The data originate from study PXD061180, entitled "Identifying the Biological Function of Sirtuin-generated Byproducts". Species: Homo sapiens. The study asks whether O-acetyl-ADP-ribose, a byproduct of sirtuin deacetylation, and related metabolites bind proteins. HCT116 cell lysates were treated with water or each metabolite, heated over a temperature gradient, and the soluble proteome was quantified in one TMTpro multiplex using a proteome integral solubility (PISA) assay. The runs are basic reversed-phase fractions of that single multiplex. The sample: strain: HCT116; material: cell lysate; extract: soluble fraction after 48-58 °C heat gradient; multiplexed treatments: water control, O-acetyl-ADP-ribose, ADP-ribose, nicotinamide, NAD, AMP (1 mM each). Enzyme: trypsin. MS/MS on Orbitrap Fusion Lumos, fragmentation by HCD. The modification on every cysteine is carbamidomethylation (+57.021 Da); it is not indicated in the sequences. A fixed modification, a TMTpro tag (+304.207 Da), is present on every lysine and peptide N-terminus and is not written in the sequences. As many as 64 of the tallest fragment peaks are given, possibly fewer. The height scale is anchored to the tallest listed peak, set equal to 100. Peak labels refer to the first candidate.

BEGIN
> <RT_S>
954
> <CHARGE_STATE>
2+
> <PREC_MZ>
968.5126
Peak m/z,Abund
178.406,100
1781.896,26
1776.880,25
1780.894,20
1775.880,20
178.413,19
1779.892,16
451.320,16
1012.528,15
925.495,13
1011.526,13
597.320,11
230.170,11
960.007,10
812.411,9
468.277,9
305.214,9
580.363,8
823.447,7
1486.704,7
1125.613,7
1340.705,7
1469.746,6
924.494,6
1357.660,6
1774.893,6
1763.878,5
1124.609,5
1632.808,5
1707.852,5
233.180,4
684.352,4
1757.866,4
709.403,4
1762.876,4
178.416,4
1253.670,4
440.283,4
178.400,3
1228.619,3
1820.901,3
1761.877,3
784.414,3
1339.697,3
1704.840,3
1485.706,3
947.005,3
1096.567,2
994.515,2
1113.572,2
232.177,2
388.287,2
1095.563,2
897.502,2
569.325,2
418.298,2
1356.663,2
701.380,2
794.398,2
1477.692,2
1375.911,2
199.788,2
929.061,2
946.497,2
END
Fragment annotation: intact tag at 305.214, a1 at 440.283, y1 at 451.320, b1 at 468.277, a2 at 569.325, y2 at 580.363, b2 at 597.320, b3 at 684.352, y3 at 709.403, a4 at 784.414, b4-H2O at 794.398, b4 at 812.411, y4 at 823.447, a5 at 897.502, y5 at 924.494, b5 at 925.495, b6-H2O at 994.515, y6 at 1011.526, b6 at 1012.528, b7-H2O at 1095.563, b7-H2O M+1 at 1096.567, b7 at 1113.572, y7 at 1124.609, y9 at 1339.697, b9 at 1356.663, b10 at 1485.706
Candidates, best first:
- YESQLSTNEEK - 99%
Elemental formula: C71[13C]14H136N16[15N]4O30
Calculated monoisotopic mass: 1935.0082 Da
Share of listed intensity explained: 31%
Bond coverage: 10 of 10
Protein match: Zinc transporter ZIP6 (SLC39A6, Q13433)
Taxon: Homo sapiens
Measured neutral mass: 1935.011 Da